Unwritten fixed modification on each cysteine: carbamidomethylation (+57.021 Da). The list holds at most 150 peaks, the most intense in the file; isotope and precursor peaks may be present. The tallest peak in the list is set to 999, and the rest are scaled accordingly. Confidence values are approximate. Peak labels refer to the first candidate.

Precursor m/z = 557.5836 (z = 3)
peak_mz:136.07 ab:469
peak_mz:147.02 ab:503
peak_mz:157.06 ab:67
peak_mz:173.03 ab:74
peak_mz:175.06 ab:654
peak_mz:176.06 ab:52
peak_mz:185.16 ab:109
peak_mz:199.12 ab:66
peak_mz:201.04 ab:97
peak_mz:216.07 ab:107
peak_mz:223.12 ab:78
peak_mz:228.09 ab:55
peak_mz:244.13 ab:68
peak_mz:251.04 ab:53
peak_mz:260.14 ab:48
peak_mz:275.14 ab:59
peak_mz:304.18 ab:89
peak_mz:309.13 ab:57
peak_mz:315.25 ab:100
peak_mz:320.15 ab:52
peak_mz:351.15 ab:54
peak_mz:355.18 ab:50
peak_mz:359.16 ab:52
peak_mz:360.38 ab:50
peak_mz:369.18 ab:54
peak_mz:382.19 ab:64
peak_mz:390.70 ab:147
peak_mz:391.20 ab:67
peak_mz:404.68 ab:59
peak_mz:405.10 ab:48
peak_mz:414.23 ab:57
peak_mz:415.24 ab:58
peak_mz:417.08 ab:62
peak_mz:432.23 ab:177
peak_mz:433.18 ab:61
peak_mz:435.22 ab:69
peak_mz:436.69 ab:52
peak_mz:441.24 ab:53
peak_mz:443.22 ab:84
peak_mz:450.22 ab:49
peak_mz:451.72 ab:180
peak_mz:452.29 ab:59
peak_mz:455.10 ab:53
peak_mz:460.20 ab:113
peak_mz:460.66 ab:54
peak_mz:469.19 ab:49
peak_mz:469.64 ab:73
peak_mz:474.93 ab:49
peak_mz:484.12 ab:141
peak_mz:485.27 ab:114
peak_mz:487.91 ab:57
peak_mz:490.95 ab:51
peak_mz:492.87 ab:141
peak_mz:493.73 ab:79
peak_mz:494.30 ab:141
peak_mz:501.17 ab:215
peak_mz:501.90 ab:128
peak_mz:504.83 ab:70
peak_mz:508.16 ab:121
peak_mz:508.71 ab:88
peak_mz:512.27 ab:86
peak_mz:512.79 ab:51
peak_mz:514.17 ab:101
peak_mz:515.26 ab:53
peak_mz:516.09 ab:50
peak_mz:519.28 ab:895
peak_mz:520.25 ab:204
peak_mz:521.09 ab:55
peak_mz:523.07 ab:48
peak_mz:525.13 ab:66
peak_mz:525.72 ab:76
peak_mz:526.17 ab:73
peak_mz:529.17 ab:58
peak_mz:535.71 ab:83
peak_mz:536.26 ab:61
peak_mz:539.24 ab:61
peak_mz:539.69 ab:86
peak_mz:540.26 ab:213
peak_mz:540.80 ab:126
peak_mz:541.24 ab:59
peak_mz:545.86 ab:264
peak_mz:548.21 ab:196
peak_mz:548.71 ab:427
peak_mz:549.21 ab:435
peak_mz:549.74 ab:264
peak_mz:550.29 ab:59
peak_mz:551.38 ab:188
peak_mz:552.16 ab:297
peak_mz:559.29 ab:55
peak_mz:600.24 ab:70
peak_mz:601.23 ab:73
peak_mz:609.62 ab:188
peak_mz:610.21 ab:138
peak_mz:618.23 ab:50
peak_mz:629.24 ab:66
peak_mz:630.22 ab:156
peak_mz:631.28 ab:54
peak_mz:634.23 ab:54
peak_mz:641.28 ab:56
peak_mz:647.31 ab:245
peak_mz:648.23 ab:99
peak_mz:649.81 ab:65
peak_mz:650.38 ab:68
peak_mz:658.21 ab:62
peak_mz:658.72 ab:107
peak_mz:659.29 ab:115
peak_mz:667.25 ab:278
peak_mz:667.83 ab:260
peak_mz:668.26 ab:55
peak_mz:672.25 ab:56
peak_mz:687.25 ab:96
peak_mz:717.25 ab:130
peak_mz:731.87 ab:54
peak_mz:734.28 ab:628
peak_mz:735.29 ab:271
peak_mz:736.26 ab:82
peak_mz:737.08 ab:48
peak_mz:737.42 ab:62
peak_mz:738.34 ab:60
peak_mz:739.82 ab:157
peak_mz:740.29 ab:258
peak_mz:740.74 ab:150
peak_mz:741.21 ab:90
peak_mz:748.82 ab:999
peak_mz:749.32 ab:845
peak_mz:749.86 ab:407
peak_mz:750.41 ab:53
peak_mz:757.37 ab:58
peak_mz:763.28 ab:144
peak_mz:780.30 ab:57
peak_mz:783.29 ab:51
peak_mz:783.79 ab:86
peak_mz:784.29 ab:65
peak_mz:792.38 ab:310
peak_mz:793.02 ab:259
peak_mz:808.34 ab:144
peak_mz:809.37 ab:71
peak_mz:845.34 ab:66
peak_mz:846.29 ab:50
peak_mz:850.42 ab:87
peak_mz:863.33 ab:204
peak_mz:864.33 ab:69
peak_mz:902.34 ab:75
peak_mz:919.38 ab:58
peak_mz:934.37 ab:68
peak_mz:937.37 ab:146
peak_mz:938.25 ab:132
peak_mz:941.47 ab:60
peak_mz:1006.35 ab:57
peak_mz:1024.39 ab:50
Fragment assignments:
- immonium Y, 136.07
- a2, 147.02
- y1 or b2, 175.06
- y2, 304.18
- y3-H2O, 414.23
- y3, 432.23
- y3 M+1, 433.18
- b8-H2O^2, 460.20
- y4-H2O, 501.17
- y4, 519.28
- y4 M+1, 520.25
- y5-H2O, 629.24
- y5-NH3, 630.22
- y5-NH3 M+1, 631.28
- y5, 647.31
- y5 M+1, 648.23
- y11^2, 667.25
- y6-NH3, 717.25
- y6, 734.28
- y6 M+1, 735.29
- b13-H2O^2 or y12-H2O^2, 739.82
- y12^2 or b13^2, 748.82
- y13^2, 792.38
- b7, 808.34
- b7 M+1, 809.37
- y7, 863.33
- y7 M+1, 864.33
- y8, 934.37
- b8, 937.37
- b9, 1024.39
Likeliest peptide: SSYDRQAESQSQER
Match confidence: 99%
Modified residues: none
Formula: C65H103N23O29
Error: -0.1 ppm
Intensity explained: 38%
Bond coverage: 9 of 13
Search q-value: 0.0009
Protein match: Cornulin (CRNN, Q9UBG3)
Taxon: Homo sapiens
Measured neutral mass: 1669.729 Da
Order not shown by the fragments: S2-Y3, D4-Q6, E13-R14

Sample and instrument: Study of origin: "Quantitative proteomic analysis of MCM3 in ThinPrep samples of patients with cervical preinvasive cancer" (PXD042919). The material is from Homo sapiens. The digestion used trypsin. Fragment tolerance: 0.5 m/z.